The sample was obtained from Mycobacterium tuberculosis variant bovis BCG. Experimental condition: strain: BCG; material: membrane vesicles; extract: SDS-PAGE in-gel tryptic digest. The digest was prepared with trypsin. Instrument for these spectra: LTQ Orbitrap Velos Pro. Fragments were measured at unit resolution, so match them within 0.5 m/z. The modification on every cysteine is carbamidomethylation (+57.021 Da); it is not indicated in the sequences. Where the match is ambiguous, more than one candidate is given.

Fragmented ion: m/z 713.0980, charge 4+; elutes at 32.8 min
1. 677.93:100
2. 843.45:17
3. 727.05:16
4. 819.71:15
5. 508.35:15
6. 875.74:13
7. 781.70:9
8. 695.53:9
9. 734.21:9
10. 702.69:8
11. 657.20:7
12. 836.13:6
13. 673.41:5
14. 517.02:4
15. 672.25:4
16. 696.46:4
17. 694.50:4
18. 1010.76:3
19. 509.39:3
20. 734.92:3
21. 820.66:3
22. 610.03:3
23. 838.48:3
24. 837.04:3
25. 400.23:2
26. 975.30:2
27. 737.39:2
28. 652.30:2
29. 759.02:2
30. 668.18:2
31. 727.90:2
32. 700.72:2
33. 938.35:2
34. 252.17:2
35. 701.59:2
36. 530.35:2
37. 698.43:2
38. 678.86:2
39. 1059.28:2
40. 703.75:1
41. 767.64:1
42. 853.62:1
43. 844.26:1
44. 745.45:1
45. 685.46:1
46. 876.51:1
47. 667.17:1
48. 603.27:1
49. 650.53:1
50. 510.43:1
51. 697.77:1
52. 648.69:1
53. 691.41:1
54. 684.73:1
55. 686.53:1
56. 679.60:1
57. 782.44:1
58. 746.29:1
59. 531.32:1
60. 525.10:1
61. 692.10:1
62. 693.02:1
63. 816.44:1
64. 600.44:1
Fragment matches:
508.35  y(4)
737.39  y(7)
517.02  y(10)²⁺
610.03  y(12)²⁺
677.93  y(19)³⁺
727.05  y(20)³⁺
819.71  y(22)³⁺
875.74  y(24)³⁺
672.25  b(7)
759.02  b(14)²⁺
781.70  b(23)³⁺
509.39  y(4) M+1
Sequences that fit:
1) AAT[-18.0106]PAYDFRPFIIADADTGHGGDPHVR: 45%
2) AATPAYD[-18.0106]FRPFIIADADTGHGGDPHVR: 35%
The fragments leave the site open.